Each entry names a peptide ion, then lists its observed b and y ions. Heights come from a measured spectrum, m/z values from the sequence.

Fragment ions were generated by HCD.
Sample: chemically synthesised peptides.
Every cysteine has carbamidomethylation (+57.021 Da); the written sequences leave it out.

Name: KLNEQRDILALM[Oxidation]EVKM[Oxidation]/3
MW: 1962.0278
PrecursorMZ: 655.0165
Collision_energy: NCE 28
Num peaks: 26
166.053 83 y1
242.186 11 b2
294.148 72 y2
391.693 11 y6²⁺
393.217 28 y3
442.733 33 b7²⁺
485.272 11 b4
499.275 22 b8²⁺
522.259 11 y4
555.817 39 b9²⁺
591.336 50 b10²⁺
647.878 50 b11²⁺
669.295 17 y5
721.395 28 b12²⁺
739.889 11 y12²⁺
782.379 17 y6
785.917 100 b13²⁺
804.410 6 y13²⁺
835.451 61 b14²⁺
853.416 17 y7
861.432 44 y14²⁺
899.498 28 b15²⁺
917.974 44 y15²⁺
966.500 6 y8
1110.627 11 b9
1181.664 6 b10

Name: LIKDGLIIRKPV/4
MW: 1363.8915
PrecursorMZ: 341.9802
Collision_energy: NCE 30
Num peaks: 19
118.086 3 y1
215.139 53 y2
227.175 3 b2
306.713 20 y5²⁺
343.234 7 y3
363.255 32 y6²⁺
380.248 11 y10³⁺
417.943 10 y11³⁺
419.797 9 y7²⁺
448.308 30 y8²⁺
499.335 37 y4
505.821 66 y9²⁺
527.319 11 b5
569.869 100 y10²⁺
612.419 82 y5
725.503 66 y6
838.587 7 y7
895.609 27 y8
1010.636 25 y9

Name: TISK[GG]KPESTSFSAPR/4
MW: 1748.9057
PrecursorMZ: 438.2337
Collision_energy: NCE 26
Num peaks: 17
136.589 2 y2²⁺
172.108 1 y3²⁺
175.119 9 y1
215.139 27 b2
215.624 7 y4²⁺
272.172 48 y2
289.158 5 y5²⁺
302.171 3 b3
343.209 30 y3
430.241 100 y4
512.599 7 y13³⁺
550.293 5 y14³⁺
577.309 17 y5
587.309 13 b10²⁺
660.843 3 b11²⁺
664.341 5 y6
704.359 4 b12²⁺

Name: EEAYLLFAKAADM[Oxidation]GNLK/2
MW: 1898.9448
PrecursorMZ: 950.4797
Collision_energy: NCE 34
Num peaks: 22
147.113 22 y1
259.092 51 b2
260.197 15 y2
330.130 100 b3
374.240 9 y3
431.261 11 y4
493.193 41 b4
578.297 45 y5
606.277 31 b5
647.845 3 y12²⁺
693.324 7 y6
719.361 10 b6
764.361 15 y7
821.437 4 y15²⁺
835.398 27 y8
866.429 3 b7
963.493 18 y9
1034.530 22 y10
1136.599 3 b10
1181.598 26 y11
1294.682 10 y12
1322.663 3 b12

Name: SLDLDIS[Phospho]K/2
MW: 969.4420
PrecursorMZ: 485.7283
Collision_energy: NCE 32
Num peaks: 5
147.113 100 y1
201.123 100 b2
314.111 16 y2
316.150 34 b3
770.333 51 y6

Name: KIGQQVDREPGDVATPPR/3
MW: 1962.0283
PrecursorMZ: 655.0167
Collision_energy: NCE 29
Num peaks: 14
175.119 14 y1
369.224 5 y3
470.272 5 y4
527.786 10 b9²⁺
541.309 10 y5
597.815 19 y11²⁺
640.378 19 y6
662.336 19 b12²⁺
704.863 14 y13²⁺
768.892 14 y14²⁺
832.921 5 y15²⁺
861.432 100 y16²⁺
909.479 14 y9
917.974 43 y17²⁺

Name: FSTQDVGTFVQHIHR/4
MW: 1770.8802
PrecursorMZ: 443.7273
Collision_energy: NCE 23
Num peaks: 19
175.119 5 y1
235.108 6 b2
312.178 6 y2
312.844 3 y7³⁺
345.693 2 y5²⁺
346.526 2 y8³⁺
395.228 11 y6²⁺
425.262 5 y3
464.214 5 b4
468.762 23 y7²⁺
519.286 15 y8²⁺
547.796 100 y9²⁺
562.321 9 y4
579.241 44 b5
597.331 4 y10²⁺
654.844 2 y11²⁺
690.379 8 y5
789.448 3 y6
936.516 2 y7

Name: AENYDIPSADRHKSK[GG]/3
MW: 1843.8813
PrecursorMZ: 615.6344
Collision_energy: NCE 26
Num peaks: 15
201.087 27 b2
315.130 14 b3
476.283 1 y3
478.193 3 b4
521.773 2 y8²⁺
570.299 70 y9²⁺
593.220 4 b5
626.841 33 y10²⁺
684.355 71 y11²⁺
706.304 2 b6
765.887 45 y12²⁺
769.443 2 y5
822.908 100 y13²⁺
887.429 4 y14²⁺
1139.592 6 y9

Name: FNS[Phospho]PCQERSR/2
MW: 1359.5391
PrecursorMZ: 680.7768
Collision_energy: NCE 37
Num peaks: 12
175.119 10 y1
262.119 8 b2
262.151 7 y2
338.180 2 y5²⁺
418.196 3 y6²⁺
418.252 8 y3
429.117 1 b3
466.722 100 y7²⁺
547.295 3 y4
675.353 3 y5
835.384 2 y6
932.437 8 y7

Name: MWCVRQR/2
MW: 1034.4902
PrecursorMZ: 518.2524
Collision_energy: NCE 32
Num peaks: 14
175.119 100 y1
279.677 8 y4²⁺
303.178 29 y2
318.127 63 b2
359.693 19 y5²⁺
452.732 54 y6²⁺
459.279 8 y3
478.158 25 b3
558.347 12 y4
577.226 4 b4
718.378 29 y5
733.327 27 b5
861.386 25 b6
904.457 6 y6

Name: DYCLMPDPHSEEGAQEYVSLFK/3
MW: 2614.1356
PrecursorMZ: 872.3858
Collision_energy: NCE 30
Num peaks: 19
147.113 19 y1
279.098 27 b2
294.181 26 y2
407.265 10 y3
439.128 92 b3
494.297 31 y4
552.212 23 b4
593.366 5 y5
756.429 4 y6
812.386 18 y14²⁺
860.912 100 y15²⁺
966.952 36 y17²⁺
1013.530 4 y8
1032.473 17 y18²⁺
1089.015 4 y19²⁺
1141.589 14 y10
1270.631 11 y11
1399.674 10 y12
1486.706 21 y13